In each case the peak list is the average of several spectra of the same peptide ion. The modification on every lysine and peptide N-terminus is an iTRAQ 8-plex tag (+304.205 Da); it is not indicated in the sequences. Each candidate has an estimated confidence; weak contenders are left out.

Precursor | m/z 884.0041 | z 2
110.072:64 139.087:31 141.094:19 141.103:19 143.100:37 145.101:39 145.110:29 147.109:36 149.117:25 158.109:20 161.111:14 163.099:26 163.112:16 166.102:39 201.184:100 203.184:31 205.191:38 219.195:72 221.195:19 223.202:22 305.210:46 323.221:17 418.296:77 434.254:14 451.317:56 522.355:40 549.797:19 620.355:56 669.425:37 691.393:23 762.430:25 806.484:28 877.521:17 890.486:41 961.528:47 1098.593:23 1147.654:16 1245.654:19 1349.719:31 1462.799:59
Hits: {"ISDAAQAHFAK": 0.99}
Elemental formula: C65[13C]14H127N21[15N]2O22
Explained intensity: 48%
Bonds covered: 9 of 10
Species: Escherichia coli
Residues whose order the peaks leave open: S2-D3
Identified fragments:
b1	418.296
imm. H	110.072
b3	620.355
y1	451.317
b7	961.528
tag ion	305.210
b6	890.486
y2	522.355
y3	669.425
y10	1349.719
y4	806.484
b5	762.430
b8	1098.593
b4	691.393
b9	1245.654
b8++	549.797
y5	877.521
y8	1147.654

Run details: The sample was taken from Escherichia coli. Note that fragmentation was by HCD.